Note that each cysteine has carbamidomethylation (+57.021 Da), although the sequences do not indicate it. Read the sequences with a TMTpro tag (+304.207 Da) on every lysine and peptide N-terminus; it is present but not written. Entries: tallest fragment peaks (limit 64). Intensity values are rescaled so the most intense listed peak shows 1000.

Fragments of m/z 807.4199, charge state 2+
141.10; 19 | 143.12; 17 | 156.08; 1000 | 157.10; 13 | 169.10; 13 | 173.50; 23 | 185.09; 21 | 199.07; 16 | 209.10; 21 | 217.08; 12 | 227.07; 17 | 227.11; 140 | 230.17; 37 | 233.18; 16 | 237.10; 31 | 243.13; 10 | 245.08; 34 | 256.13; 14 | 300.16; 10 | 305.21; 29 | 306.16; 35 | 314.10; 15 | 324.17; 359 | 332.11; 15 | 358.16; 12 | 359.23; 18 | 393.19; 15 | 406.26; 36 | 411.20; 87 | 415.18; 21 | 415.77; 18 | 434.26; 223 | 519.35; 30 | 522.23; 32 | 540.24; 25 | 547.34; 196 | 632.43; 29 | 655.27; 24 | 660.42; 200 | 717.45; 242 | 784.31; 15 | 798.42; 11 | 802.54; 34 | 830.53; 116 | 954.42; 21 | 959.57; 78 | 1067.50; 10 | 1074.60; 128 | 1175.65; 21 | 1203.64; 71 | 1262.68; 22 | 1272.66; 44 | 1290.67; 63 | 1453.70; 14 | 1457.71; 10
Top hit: ELLGLEDESPAH
Reliability: 99%
Mods: only the fixed ones; Share of listed intensity explained: 95%; Cleavages seen: 11 of 11; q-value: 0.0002; From protein: PiggyBac transposable element derived 5 (Pgbd5, D3ZSZ4); Location: 512-523; Taxon: Rattus norvegicus; Neutral mass: 1612.825 Da; Order taken from the database: none
Fragment ions:
156.08	y1
227.11	y2
324.17	y3
411.20	y4
540.24	y5
655.27	y6
784.31	y7
954.42	y9
1067.50	y10
434.26	b1
547.34	b2
660.42	b3
717.45	b4
830.53	b5
959.57	b6
1074.60	b7
1203.64	b8
1290.67	b9
209.10	y2-H2O
306.16	y3-H2O
393.19	y4-H2O
522.23	y5-H2O
1272.66	b9-H2O
406.26	a1
519.35	a2
632.43	a3
802.54	a5
1175.65	a8
1262.68	a9
798.42	p-H2O(2+)
141.10	int PA-CO
157.10	int SP-CO
169.10	int PA
185.09	int SP
199.07	int ES-H2O
217.08	int ES
227.07	int ED-H2O
243.13	int LE
245.08	int ED
256.13	int SPA
300.16	int GLE
314.10	int DES-H2O
332.11	int DES
358.16	int LED
415.18	int GLED
305.21	cleaved tag

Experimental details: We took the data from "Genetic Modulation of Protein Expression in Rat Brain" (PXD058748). Source species: Rattus norvegicus. The sample: material: whole brain. The protease used was trypsin. The spectra come from Orbitrap Fusion, and fragmentation was by HCD.